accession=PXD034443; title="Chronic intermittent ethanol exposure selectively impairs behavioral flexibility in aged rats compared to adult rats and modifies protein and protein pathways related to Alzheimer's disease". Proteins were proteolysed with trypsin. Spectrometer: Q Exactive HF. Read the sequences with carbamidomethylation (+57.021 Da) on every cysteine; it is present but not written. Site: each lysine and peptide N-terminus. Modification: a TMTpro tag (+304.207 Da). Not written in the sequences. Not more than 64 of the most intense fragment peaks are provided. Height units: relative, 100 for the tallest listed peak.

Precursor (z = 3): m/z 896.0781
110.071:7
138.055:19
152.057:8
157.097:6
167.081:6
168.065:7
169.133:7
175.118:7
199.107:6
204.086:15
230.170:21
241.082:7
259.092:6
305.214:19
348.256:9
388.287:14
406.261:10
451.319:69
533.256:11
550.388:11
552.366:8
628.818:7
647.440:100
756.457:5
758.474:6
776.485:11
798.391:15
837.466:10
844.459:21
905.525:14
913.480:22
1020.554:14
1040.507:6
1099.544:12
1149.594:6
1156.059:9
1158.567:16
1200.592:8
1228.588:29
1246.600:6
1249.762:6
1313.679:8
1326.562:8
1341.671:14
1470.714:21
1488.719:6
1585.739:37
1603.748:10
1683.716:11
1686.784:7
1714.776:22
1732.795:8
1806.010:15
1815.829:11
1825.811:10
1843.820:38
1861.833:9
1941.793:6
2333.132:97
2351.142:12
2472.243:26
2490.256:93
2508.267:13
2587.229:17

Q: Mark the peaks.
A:
  451.32 y1
  550.39 y2
  647.44 y3
  776.49 y4
  905.53 y5
  1020.55 y6
  1149.59 y7
  758.47 y4-H2O
  844.46 b6-H3PO4
  1326.56 b10-H3PO4
  1683.72 b13-H3PO4
  1941.79 b15-H3PO4
  348.26 a1
  305.21 whole tag

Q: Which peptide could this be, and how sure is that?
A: AERGGS[Phospho]S[Phospho]GEELEDEEPVK (confident)

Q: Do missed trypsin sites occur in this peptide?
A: Cleavage did not occur after R3; the total is 1.

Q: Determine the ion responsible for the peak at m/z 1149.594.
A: m/z 1149.594: y7, the last 7 residues (EDEEPVK), charge 1+.